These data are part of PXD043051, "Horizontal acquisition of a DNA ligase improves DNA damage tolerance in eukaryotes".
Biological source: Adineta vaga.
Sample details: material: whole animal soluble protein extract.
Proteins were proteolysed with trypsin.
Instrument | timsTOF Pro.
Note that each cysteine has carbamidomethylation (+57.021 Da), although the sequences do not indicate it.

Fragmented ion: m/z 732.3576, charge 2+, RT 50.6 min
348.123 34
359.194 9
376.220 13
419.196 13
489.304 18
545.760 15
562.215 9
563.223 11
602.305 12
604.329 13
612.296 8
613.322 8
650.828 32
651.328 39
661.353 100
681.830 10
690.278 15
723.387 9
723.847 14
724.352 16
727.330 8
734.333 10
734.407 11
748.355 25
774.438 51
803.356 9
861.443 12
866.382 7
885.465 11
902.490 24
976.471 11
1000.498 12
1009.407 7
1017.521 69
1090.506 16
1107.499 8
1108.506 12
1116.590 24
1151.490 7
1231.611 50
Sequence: YPLNDIHSWYR [high, 99%]
Modified residues: none | Chemical formula: C69H94N18O18 | Precursor error: +0.9 ppm | Share of listed intensity explained: 25% | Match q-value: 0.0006 | Observed mass: 1462.701 Da | Residues whose order the peaks leave open: H7-R11
Fragment matches: y10++ isotope (651.328) | y10++ (650.828) | y5 (748.355) | y8 (1090.506) | p-NH3++ isotope (724.352) | y8++ (545.760) | p-NH3++ (723.847) | y9++ (602.305) | y6 (861.443) | y7 (976.471)